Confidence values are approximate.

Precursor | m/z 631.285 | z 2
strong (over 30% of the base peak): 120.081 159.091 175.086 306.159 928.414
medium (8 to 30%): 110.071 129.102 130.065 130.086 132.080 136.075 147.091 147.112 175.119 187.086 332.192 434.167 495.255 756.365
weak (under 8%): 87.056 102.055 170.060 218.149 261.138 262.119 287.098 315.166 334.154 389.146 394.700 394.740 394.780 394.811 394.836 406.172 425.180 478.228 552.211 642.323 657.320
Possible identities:
1. FWGDNFYNAK | secure, 99%
Elemental formula: C61H76N14O16
Calculated monoisotopic mass: 1260.5564 Da
Share of listed intensity explained: 67%
Fragment matches: y1 147.112, y2 218.149, y3 332.192, y4 495.255, y5 642.323, y6 756.365, y8 928.414, b2 334.154, y1-H2O 129.102, y1-NH3 130.086, y3-NH3 315.166, y4-NH3 478.228, a2 306.159, internal NF 262.119, internal GDN 287.098, internal NFY 425.180, internal GDNF 434.167, imm(N) 87.056, imm(F) 120.081, imm(Y) 136.075, imm(W) 159.091

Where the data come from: Sample organism: Schistosoma mansoni. Conditions of this sample: material: esophageal fragment of adult worm; time: adult, 45 days after mouse infection. Digested with trypsin. Acquisition was done on Q Exactive HF.